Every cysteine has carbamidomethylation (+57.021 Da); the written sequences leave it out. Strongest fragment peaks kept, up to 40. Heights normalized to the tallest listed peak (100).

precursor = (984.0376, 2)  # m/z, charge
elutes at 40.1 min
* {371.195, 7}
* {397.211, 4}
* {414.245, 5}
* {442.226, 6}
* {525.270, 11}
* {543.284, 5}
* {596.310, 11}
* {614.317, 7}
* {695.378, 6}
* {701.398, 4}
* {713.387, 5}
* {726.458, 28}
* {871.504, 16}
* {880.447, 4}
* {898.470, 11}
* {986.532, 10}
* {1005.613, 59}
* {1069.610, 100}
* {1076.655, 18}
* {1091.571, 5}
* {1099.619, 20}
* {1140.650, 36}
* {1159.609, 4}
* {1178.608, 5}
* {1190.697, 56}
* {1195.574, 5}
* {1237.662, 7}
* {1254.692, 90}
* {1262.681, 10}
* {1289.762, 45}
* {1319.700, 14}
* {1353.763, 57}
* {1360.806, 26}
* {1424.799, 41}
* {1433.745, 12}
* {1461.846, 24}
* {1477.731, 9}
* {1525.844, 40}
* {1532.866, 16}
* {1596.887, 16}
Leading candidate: GELAATAVNAPM(ox)VPLEVLR (90%)
Modified residues: oxidation on M12; Formula: C86H147N23O27S; Monoisotopic mass: 1966.0557 Da; Matched intensity: 85%; Bond coverage: 8 of 18; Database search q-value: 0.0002; Precursor neutral mass: 1966.061 Da
Annotated peaks:
* {371.195, 7} "b4"
* {397.211, 4} "?"
* {414.245, 5} "?"
* {442.226, 6} "b5"
* {525.270, 11} "b6-H2O"
* {543.284, 5} "b6"
* {596.310, 11} "b7-H2O"
* {614.317, 7} "b7"
* {695.378, 6} "b8-H2O"
* {701.398, 4} "?"
* {713.387, 5} "b8"
* {726.458, 28} "y6"
* {871.504, 16} "?"
* {880.447, 4} "b10-H2O"
* {898.470, 11} "b10"
* {986.532, 10} "?"
* {1005.613, 59} "y9-CH4SO"
* {1069.610, 100} "y9"
* {1076.655, 18} "y10-CH4SO"
* {1091.571, 5} "?"
* {1099.619, 20} "?"
* {1140.650, 36} "y10"
* {1159.609, 4} "?"
* {1178.608, 5} "?"
* {1190.697, 56} "y11-CH4SO"
* {1195.574, 5} "?"
* {1237.662, 7} "y11-NH3"
* {1254.692, 90} "y11"
* {1262.681, 10} "?"
* {1289.762, 45} "y12-CH4SO"
* {1319.700, 14} "?"
* {1353.763, 57} "y12"
* {1360.806, 26} "y13-CH4SO"
* {1424.799, 41} "y13"
* {1433.745, 12} "b15-H2O"
* {1461.846, 24} "y14-CH4SO"
* {1477.731, 9} "?"
* {1525.844, 40} "y14"
* {1532.866, 16} "?"
* {1596.887, 16} "y15"

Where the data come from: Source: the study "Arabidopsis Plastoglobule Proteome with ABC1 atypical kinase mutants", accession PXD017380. Taxonomy: Arabidopsis thaliana. Recorded for this sample: strain: Col-0; time: 2.5 weeks growth; medium: soil, 16 hour photoperiod. Protease used: trypsin. Instrument: Q Exactive.